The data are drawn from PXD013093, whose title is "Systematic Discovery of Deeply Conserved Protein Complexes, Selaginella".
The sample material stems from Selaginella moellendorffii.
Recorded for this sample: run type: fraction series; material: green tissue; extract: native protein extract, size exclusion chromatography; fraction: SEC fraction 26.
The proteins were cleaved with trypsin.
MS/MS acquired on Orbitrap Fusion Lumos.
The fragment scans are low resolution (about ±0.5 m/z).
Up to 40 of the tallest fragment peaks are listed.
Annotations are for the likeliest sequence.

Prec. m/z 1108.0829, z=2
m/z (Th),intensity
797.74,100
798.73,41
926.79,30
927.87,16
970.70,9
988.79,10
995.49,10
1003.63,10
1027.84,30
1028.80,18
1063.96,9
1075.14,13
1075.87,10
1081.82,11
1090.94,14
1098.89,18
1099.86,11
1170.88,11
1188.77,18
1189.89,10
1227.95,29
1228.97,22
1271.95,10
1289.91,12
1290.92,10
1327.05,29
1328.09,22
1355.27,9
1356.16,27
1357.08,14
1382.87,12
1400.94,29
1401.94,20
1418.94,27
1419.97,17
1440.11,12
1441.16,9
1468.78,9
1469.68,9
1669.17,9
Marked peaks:
y7: 797.74
y8 +E: 926.79
y9 +T: 1027.84
y10 +A: 1098.89
y11 +E: 1227.95
y12 +V: 1327.05
y13 +I: 1440.11
y15 +TQ: 1669.17
b9: 988.79
b11 +EA: 1188.77
b12 +T: 1289.91
b13 +E: 1418.94
y10-NH3: 1081.82
b9-H2O: 970.70
b11-H2O: 1170.88
b12-H2O: 1271.95
b13-H2O: 1400.94
y7 isotope: 798.73
y8 isotope: 927.87
y9 isotope: 1028.80
y10 isotope: 1099.86
b11 isotope: 1189.89
y11 isotope: 1228.97
b12 isotope: 1290.92
y12 isotope: 1328.09
b13 isotope: 1419.97
y13 isotope: 1441.16
Suggested sequence: GW[Dioxidation]SLATQIVEATEPGLILER [35%]
Observed mass: 2214.151 Da